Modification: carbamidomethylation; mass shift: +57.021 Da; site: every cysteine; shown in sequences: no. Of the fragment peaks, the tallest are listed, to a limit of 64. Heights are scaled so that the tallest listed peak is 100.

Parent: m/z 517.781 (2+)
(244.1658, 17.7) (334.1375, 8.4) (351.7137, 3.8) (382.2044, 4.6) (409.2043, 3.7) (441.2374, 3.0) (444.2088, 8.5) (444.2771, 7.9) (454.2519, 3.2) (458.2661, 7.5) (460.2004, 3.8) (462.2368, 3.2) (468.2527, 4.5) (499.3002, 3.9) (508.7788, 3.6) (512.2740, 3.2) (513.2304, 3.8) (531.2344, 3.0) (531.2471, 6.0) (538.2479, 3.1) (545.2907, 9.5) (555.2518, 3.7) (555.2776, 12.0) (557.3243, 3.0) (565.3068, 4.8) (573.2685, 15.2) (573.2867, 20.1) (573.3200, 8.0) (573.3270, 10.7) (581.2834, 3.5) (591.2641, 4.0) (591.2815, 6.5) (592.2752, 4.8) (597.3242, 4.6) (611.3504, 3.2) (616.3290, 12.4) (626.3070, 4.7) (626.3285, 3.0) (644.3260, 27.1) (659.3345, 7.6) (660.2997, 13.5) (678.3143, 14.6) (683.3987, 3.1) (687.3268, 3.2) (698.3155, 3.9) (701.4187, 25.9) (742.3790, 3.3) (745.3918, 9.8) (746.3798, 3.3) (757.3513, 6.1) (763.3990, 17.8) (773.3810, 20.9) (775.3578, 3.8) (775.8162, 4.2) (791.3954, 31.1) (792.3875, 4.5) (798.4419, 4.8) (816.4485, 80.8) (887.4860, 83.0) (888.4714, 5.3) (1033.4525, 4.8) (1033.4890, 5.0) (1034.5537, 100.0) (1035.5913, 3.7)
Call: FADKESLPK (secure, 99%)
PTMs: none | Chemical formula: C47H75N11O15 | Calculated mass: 1033.5444 Da | Share of listed intensity explained: 65% | Bonds covered: 7 of 8 | Residues the ladder does not order: P8-K9
Ions assigned: y2 = 244.17 | b3 = 334.14 | int(ADKE) = 444.21 | y4 = 444.28 | b4 = 462.24 | precursor-H2O^2 = 508.78 | b5-H2O = 573.27 | y5 = 573.33 | b5 = 591.28 | b6-H2O = 660.30 | b6 = 678.31 | y6 = 701.42 | a7 = 763.40 | b7-H2O = 773.38 | b7 = 791.40 | y7-H2O = 798.44 | y7 = 816.45 | y8 = 887.49 | precursor = 1034.55

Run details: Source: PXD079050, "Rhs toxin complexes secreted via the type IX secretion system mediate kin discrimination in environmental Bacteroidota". The sample was prepared from Chryseobacterium nematophagum. Sample details: material: culture supernatant (secreted proteins); time: overnight culture; extract: TCA precipitation. The proteins were cleaved with trypsin. The instrument used was timsTOF HT.